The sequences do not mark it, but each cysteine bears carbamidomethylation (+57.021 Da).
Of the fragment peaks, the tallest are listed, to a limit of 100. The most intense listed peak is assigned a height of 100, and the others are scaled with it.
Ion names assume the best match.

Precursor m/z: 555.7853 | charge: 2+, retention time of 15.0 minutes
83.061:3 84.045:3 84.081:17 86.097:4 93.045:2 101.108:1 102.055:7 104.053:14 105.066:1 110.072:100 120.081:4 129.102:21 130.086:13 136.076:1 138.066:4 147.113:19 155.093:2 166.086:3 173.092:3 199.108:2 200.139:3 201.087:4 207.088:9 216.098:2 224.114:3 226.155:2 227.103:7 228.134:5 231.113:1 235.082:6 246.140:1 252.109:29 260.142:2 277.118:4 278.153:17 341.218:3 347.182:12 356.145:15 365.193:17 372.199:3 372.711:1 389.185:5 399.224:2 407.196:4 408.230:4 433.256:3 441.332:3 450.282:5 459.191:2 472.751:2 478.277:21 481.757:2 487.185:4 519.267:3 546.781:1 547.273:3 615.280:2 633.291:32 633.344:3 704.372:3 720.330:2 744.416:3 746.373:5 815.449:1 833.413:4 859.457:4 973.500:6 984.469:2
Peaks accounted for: 147.113 y1 +K, 278.153 y2 +M, 407.196 y3 +E, 633.291 y5 +PE, 746.373 y6 +I, 859.457 y7 +L, 973.500 y8 +N, 252.109 b2 +HN, 365.193 b3 +L, 478.277 b4 +I, 704.372 b6 +PE, 833.413 b7 +E, 129.102 y1-H2O, 130.086 y1-NH3, 260.142 y2-H2O, 389.185 y3-H2O, 615.280 y5-H2O, 235.082 b2-NH3, 347.182 b3-H2O, 224.114 a2, 450.282 a4, 546.781 p-H2O++, 547.273 p-NH3++, 199.108 int(PE-CO), 200.139 int(NL-CO), 227.103 int(PE), 228.134 int(NL), 341.218 int(NLI), 356.145 int(PEE), 487.185 int(PEEM), 84.045 Imm-E-H2O, 84.081 Imm-K-NH3, 86.097 Imm-L/I, 101.108 Imm-K, 102.055 Imm-E, 104.053 Imm-M, 110.072 Imm-H
Match: HNLIPEEMK
Reliability: 99%
Modified residues: none
Bond coverage: 7 of 8
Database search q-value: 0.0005
Protein: Pyruvate/ketoisovalerate oxidoreductase, catalytic domain-containing protein (Cthe_0864, A3DDR9)
Position in protein: 161-169
Species: Acetivibrio thermocellus
Precursor neutral mass: 1109.556 Da
Order not fixed by the main ion series: P5-E6

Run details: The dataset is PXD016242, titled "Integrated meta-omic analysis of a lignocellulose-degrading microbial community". Conditions of this sample: organism: SEM1b microbial consortium (Ruminiclostridium thermocellum, Coprothermobacter proteolyticus, Methanothermobacter thermautotrophicus and others); material: cells from culture; medium: spruce cellulose medium; time: 13 h. The digest was prepared with trypsin. Acquired on Q Exactive with HCD.